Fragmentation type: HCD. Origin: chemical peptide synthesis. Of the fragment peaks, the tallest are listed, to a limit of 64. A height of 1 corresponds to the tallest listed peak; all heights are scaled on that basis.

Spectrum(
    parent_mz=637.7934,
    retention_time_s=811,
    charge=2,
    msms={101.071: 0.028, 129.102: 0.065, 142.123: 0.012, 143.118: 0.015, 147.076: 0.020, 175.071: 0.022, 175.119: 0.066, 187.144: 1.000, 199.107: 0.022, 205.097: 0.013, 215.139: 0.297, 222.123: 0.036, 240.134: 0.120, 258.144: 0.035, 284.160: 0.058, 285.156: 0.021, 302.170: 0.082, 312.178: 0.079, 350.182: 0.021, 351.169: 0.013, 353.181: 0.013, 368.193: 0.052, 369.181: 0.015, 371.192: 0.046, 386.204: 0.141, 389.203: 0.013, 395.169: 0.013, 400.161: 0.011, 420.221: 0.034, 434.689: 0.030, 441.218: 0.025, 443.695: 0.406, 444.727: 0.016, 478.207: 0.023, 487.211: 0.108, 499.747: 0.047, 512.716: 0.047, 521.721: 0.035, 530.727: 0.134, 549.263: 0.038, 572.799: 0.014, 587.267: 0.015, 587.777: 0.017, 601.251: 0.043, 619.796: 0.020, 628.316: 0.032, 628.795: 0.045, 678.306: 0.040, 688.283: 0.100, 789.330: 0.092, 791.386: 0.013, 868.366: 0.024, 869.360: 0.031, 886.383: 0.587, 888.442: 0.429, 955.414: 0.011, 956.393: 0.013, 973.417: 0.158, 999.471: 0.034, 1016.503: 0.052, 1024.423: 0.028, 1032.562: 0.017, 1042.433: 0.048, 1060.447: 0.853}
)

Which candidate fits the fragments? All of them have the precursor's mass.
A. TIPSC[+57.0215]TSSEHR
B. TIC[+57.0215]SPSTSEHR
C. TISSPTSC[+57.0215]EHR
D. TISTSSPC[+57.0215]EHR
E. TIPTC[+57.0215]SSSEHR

C. Matches among the b and y ions: 7 for A, 7 for B, 17 for C, 11 for D and 7 for E.

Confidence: secure
Fragment annotation:
mz,ion
147.076,int. SS-CO
175.071,int. SS
175.119,y(1)
187.144,a(2)
199.107,int. PT
215.139,b(2)
284.160,b(3)-H2O
302.170,b(3)
312.178,y(2)
371.192,b(4)-H2O
389.203,b(4)
395.169,y(6)^2+
434.689,y(7)-H2O^2+
441.218,y(3)
443.695,y(7)^2+
478.207,y(8)-H2O^2+
487.211,y(8)^2+
521.721,y(9)-H2O^2+
530.727,y(9)^2+
587.267,y(10)^2+
601.251,y(4)
688.283,y(5)
789.330,y(6)
868.366,y(7)-H2O
869.360,y(7)-NH3
886.383,y(7)
956.393,y(8)-NH3
973.417,y(8)
1042.433,y(9)-H2O
1060.447,y(9)
Likely also present: EKQPLEESASR (2+), giving b(2) 258.144, b(3) 386.204, y(4) 420.221, y(5) 549.263, y(6) 678.306, y(7) 791.386, y(8) 888.442, y(9) 1016.503